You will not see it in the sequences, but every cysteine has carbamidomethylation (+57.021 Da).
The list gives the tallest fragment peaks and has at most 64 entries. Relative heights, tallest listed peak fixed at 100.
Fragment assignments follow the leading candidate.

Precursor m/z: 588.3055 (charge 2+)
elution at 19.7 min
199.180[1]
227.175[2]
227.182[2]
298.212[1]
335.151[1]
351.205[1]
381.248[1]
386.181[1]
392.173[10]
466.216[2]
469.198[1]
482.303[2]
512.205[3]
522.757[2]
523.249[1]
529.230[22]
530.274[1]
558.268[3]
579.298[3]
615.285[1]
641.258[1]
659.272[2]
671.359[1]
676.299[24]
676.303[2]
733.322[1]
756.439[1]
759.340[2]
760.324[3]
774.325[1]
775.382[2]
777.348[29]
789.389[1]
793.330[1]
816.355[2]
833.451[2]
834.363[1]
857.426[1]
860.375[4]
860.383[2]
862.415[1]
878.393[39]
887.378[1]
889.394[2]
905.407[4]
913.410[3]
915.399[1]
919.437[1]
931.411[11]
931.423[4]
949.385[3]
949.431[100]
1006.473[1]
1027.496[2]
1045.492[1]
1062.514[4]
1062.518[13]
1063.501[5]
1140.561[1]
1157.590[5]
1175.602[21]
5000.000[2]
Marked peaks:
199.180,a2
227.175,b2
298.212,b3
335.151,y2
381.248,b4-H2O
386.181,int TFH
392.173,y3
466.216,y8-H2O++
482.303,b5-H2O
512.205,y4-NH3
522.757,y9-H2O++
523.249,y9-NH3++
529.230,y4
579.298,precursor-H2O++
659.272,y5-NH3
676.299,y5
759.340,y6-H2O
760.324,y6-NH3
777.348,y6
860.383,y7-H2O
878.393,y7
931.423,y8-H2O
949.431,y8
1045.492,y9-NH3
1062.514,y9
1175.602,precursor
Peptide: LIATTFHGCR (99%)
Molecular formula: C51H82N16O14S
Mass error: +4.0 ppm
Explained intensity: 77%
Bond coverage: 8 of 9
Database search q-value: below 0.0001
Precursor neutral mass: 1174.596 Da

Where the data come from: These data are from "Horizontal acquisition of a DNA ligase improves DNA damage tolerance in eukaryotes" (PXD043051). The biological source of the sample is Adineta vaga. Sample conditions: material: whole animal soluble protein extract. Digest: trypsin. These spectra were measured on timsTOF Pro.